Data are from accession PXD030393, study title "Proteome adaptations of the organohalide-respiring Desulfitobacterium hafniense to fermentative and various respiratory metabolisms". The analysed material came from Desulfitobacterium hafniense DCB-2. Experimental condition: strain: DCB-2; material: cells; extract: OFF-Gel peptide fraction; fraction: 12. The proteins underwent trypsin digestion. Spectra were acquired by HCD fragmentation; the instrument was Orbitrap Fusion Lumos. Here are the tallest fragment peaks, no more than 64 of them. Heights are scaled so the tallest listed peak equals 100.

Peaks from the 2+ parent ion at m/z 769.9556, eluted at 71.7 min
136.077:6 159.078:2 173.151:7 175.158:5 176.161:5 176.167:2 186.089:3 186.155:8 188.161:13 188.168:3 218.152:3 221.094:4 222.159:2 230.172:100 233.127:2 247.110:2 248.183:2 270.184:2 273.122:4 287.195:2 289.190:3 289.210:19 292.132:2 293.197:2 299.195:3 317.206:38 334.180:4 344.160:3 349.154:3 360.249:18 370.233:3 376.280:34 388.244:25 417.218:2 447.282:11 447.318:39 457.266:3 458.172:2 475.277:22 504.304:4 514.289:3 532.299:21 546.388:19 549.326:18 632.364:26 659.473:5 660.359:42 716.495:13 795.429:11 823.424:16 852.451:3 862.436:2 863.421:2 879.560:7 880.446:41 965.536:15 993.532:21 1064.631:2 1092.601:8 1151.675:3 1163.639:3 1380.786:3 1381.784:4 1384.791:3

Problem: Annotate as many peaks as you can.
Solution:
376.280: y1
447.318: y2
546.388: y3
659.473: y4
716.495: y5
879.560: y6
1151.675: y9
317.206: b1
388.244: b2
475.277: b3
532.299: b4
660.359: b5
823.424: b6
880.446: b7
993.532: b8
1092.601: b9
1163.639: b10
370.233: b2-H2O
457.266: b3-H2O
514.289: b4-H2O
862.436: b7-H2O
863.421: b7-NH3
289.210: a1
360.249: a2
447.282: a3
504.304: a4
632.364: a5
795.429: a6
852.451: a7
965.536: a8
159.078: int AS
186.089: int GQ
221.094: int YG
270.184: int GLV
273.122: int SGQ
292.132: int QY
334.180: int YGL
344.160: int ASGQ
349.154: int GQY
136.077: immonium Y
230.172: intact tag

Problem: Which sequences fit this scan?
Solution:
* (tmt)-SASGQYGLVAK(tmt) 0.99

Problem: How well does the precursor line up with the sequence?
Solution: The mass error is +6.3 ppm, as the calculated m/z is 769.9508.

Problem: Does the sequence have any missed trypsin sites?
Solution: No, none.

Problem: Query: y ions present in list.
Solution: y1, y2, y3, y4, y5, y6 and y9.